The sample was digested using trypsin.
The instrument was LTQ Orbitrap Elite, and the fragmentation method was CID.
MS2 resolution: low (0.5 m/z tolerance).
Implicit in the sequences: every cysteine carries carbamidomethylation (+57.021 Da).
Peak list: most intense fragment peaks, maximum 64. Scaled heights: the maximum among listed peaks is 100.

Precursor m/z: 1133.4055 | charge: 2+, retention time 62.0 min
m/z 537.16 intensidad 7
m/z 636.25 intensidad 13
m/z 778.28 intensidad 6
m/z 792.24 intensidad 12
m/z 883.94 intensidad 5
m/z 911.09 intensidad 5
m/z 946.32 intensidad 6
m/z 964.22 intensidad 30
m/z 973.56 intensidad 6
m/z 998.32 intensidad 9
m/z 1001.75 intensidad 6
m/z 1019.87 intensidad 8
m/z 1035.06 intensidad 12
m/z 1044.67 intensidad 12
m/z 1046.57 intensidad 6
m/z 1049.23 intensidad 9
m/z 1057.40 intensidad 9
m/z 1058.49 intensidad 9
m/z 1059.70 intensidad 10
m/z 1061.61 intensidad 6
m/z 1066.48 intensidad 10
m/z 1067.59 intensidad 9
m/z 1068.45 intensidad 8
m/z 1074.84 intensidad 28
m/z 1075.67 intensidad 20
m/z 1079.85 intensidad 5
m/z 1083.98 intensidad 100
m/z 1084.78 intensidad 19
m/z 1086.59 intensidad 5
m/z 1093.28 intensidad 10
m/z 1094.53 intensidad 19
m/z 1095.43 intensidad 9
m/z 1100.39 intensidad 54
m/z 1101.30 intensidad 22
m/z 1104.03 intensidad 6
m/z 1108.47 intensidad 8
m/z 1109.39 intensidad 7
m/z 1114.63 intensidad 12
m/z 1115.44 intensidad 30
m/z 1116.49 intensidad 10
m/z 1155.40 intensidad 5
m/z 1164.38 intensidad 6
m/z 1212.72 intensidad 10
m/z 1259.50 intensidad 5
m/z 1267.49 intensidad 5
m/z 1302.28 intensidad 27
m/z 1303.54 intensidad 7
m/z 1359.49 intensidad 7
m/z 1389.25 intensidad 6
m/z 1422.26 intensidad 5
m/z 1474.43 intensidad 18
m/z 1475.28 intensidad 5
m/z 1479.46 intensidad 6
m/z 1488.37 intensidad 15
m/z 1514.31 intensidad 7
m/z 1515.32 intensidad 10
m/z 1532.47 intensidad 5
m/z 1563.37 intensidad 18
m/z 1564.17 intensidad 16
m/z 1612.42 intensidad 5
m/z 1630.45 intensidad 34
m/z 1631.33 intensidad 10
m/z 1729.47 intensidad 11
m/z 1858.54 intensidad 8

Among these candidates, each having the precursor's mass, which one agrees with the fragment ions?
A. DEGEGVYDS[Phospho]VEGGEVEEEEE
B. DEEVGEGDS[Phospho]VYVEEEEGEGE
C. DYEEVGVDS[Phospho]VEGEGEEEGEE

C fits best.

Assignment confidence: 0.98
Annotated peaks: [(537.16, "b4"), (636.25, "b5"), (778.28, "y7"), (792.24, "b7"), (946.32, "y9-H2O"), (964.22, "y9"), (1083.98, "precursor-H3PO4^2+"), (1093.28, "y10"), (1155.40, "b10-H2O"), (1302.28, "b11"), (1474.43, "y13"), (1488.37, "b13"), (1532.47, "y15-H3PO4"), (1612.42, "y15-H2O"), (1630.45, "y15"), (1631.33, "y15 M+1"), (1729.47, "y16"), (1858.54, "y17")]